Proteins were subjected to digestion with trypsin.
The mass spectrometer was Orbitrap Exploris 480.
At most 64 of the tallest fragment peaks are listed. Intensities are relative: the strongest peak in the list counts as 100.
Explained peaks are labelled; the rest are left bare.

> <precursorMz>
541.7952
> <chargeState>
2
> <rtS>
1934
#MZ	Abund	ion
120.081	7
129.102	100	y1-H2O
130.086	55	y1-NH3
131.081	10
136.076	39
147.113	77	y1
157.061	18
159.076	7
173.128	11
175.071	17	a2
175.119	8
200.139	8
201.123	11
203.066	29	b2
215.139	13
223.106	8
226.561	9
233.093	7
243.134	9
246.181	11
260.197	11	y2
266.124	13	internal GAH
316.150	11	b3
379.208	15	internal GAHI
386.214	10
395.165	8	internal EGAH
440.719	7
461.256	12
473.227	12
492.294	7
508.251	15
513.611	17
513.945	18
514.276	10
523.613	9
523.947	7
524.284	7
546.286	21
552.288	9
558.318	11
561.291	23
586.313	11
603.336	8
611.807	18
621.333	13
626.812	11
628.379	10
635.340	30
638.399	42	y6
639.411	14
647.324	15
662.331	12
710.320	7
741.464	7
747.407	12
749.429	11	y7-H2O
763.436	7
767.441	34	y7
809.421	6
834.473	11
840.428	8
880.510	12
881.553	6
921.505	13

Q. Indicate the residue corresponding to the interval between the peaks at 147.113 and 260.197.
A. A residue mass of 113.084, that of leucine or isoleucine (L/I), matches the observed gap of 113.084.

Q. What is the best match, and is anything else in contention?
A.
1. SDLEGAHILK - 99%

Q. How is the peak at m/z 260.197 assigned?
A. For m/z 260.197, the assignment is y2: the last 2 residues (LK), charge 1+.

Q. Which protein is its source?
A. LAO/AO transport system ATPase (Ferpe_1614, H9UDT0), residues 209 to 218.

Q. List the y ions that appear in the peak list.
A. y1, y2, y6 and y7.

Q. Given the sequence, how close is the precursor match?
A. Error -0.9 ppm vs. calculated m/z 541.7957.